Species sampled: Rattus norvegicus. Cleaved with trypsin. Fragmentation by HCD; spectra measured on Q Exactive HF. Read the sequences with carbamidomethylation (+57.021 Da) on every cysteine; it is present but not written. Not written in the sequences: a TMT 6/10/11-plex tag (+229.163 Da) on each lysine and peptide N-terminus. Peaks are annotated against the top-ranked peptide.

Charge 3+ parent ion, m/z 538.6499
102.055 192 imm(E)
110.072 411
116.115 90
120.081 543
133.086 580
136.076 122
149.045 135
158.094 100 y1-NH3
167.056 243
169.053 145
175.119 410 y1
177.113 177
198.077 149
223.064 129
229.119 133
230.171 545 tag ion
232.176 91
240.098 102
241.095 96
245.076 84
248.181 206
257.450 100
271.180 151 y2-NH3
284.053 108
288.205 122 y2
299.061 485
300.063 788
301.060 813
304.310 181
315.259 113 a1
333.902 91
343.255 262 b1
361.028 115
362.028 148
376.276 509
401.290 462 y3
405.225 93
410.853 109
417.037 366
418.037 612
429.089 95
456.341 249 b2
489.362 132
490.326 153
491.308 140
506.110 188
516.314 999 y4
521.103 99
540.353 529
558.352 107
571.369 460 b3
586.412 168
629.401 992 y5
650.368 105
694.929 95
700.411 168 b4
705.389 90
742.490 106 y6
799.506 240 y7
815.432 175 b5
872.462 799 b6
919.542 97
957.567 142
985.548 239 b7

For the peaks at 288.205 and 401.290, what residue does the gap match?
Observed 113.085, residue mass 113.084, matched to leucine or isoleucine (L/I).

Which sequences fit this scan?
ILDEDGLLDLIR [confident]

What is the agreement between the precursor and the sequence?
Calc. m/z 538.6486, error +2.5 ppm.

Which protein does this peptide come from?
Replication factor C subunit 1 (Rfc1, A6JDF1), residues 465 to 476.

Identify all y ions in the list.
y1, y2, y3, y4, y5, y6 and y7.

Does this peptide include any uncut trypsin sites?
No.